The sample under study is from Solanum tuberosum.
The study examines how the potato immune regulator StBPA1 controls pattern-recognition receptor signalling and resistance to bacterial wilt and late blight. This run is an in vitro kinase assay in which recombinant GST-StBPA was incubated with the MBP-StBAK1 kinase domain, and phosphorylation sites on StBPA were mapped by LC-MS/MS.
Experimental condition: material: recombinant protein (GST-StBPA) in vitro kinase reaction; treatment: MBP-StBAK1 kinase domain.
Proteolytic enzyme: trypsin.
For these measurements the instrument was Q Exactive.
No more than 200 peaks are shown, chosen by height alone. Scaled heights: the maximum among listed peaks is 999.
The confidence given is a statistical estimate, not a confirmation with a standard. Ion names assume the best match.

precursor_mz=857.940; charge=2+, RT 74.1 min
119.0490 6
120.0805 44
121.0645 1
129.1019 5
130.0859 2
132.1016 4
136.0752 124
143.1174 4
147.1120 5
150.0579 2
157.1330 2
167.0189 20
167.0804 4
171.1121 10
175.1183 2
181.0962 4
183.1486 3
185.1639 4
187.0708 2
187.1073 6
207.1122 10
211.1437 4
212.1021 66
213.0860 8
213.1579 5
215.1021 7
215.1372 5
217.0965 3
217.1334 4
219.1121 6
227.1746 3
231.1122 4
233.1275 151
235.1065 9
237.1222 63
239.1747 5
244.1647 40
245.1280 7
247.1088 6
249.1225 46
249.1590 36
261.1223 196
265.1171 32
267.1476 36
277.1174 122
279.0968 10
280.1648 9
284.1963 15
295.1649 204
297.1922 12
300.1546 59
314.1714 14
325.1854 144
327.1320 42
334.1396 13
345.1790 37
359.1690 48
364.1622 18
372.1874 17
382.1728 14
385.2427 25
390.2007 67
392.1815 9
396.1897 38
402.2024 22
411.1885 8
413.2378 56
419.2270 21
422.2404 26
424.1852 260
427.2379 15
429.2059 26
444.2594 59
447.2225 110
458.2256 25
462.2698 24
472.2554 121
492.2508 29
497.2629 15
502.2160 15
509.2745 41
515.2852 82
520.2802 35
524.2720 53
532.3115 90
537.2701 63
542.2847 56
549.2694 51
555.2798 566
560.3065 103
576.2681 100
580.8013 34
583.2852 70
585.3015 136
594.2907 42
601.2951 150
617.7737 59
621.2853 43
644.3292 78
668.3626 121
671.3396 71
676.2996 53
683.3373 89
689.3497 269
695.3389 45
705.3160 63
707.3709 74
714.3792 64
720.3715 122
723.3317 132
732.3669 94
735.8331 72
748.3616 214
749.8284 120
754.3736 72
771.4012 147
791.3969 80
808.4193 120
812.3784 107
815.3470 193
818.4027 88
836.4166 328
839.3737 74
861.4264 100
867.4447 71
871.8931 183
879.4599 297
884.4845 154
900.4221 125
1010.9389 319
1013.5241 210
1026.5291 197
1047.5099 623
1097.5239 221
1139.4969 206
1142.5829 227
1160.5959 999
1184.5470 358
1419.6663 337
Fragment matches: 132.1016 is y1 +I | 295.1649 is y2 +Y | 458.2256 is y3 +Y | 555.2798 is y4 +P | 668.3626 is y5 +L | 879.4599 is y7 +PN | 1026.5291 is y8 +F | 277.1174 is b2 +FE | 390.2007 is b3 +L | 447.2225 is b4 +G | 560.3065 is b5 +L | 689.3497 is b6 +E | 836.4166 is b7 +F | 1047.5099 is b9 +PN | 1160.5959 is b10 +L | 537.2701 is y4-H2O | 372.1874 is b3-H2O | 671.3396 is b6-H2O | 818.4027 is b7-H2O | 1142.5829 is b10-H2O | 249.1225 is a2 | 419.2270 is a4 | 532.3115 is a5 | 808.4193 is a7 | 284.1963 is int LGL | 300.1546 is int ELG | 325.1854 is int PNL | 359.1690 is int FPN | 413.2378 is int ELGL | 422.2404 is int PNLP | 424.1852 is int PYY | 472.2554 is int FPNL | 585.3015 is int PNLPY | 748.3616 is int PNLPYY | 120.0805 is immonium F | 136.0752 is immonium Y
Shortlist:
- FELGLEFPNLPYYI [99%]
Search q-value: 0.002
Taxon: Schistosoma japonicum
Observed mass: 1713.865 Da